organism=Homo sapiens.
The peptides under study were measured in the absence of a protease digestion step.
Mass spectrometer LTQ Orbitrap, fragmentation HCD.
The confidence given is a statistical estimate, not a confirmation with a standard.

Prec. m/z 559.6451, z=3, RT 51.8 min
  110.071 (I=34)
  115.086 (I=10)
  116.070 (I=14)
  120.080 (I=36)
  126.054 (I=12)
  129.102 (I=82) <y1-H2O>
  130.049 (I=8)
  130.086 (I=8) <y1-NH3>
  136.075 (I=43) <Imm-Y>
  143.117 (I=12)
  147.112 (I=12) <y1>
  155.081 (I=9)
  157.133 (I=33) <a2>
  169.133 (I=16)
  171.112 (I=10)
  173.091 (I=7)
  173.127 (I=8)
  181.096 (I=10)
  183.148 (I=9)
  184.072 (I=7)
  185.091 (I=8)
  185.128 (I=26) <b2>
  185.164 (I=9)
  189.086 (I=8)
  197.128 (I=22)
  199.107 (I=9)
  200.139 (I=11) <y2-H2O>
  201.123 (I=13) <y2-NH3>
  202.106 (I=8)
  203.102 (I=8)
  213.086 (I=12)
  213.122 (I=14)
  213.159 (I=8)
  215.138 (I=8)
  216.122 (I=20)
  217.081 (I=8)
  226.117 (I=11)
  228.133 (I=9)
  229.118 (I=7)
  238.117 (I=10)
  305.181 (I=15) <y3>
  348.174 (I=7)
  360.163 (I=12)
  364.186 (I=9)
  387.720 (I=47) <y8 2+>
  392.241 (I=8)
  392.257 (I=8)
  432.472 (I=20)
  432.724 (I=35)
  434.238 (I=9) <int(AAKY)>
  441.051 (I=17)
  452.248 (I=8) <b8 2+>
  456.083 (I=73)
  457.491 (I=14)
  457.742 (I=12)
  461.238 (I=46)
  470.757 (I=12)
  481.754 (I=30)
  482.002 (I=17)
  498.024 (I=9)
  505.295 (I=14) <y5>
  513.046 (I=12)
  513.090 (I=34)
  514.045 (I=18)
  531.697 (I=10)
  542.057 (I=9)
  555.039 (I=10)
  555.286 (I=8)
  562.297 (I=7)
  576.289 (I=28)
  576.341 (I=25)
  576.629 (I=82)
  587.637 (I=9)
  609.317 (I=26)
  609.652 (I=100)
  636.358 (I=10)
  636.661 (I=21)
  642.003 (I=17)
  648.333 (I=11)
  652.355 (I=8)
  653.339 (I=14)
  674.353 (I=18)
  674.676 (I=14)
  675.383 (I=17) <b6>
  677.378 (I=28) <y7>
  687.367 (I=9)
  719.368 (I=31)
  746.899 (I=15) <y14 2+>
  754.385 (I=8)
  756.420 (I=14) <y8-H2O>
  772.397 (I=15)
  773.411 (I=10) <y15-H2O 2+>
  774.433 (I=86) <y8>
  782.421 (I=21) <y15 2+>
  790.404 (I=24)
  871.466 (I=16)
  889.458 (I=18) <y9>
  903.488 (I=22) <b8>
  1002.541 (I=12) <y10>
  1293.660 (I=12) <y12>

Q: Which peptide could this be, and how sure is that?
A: IAAKYQLDPTASISAK
Confidence in the match: confident

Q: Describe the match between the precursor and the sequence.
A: -0.6 ppm, based on a calculated m/z of 559.6454.

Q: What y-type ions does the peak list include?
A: y1, y3, y5, y7, y8, y9, y10, y12, y14 and y15.

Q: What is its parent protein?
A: Non-selective voltage-gated ion channel VDAC2 (VDAC2, P45880), residues 232 to 247.